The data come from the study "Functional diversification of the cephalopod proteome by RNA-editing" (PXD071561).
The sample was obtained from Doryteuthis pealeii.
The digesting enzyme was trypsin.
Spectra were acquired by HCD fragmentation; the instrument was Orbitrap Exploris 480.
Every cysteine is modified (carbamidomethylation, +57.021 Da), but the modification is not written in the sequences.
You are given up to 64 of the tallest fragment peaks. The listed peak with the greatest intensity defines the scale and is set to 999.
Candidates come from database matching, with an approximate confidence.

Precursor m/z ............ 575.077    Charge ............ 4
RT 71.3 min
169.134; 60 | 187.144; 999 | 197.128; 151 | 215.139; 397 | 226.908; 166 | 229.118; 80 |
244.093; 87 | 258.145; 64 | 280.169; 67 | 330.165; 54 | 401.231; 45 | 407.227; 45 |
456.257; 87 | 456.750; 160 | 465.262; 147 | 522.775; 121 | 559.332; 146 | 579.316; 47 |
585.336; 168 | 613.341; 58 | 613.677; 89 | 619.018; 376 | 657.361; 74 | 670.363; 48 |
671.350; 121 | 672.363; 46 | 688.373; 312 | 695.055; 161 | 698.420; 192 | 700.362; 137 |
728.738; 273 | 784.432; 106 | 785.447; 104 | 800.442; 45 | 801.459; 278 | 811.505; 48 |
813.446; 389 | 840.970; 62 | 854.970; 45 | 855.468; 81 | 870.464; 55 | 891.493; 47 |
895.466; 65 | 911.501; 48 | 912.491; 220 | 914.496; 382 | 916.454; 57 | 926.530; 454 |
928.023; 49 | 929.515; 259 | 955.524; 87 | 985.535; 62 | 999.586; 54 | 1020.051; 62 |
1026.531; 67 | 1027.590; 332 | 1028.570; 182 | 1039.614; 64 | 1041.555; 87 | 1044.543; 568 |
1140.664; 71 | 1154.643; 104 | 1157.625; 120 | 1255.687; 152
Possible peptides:
1) ITLDVRVTELIDQLERQQK: confident
Formula: C99H173N29O33
Monoisotopic mass: 2296.2751 Da
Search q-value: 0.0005
Residues the ladder does not order: V5-R6, V7-L10, R16-K19
Fragment assignments:
ion	m/z
a2	187.14
b2-H2O	197.13
b2	215.14
internal LD	229.12
internal DQ	244.09
y2-NH3	258.15
y4(2+)	280.17
internal TLD	330.17
y6(2+)	401.23
y7-H2O(2+)	456.26
y7-NH3(2+)	456.75
y7(2+)	465.26
y8(2+)	522.78
y4	559.33
y9(2+)	579.32
y15(3+)	619.02
y16(3+)	657.36
y5-H2O	670.36
y5-NH3	671.35
y5	688.37
y17(3+)	695.06
b6	698.42
y18(3+)	728.74
y6-NH3	784.43
y13(2+)	800.44
y6	801.46
y7-H2O	911.50
y7-NH3	912.49
y15(2+)	928.02
y7	929.52
y16(2+)	985.54
y8-H2O	1026.53
y8	1044.54
b10	1140.66
y9	1157.63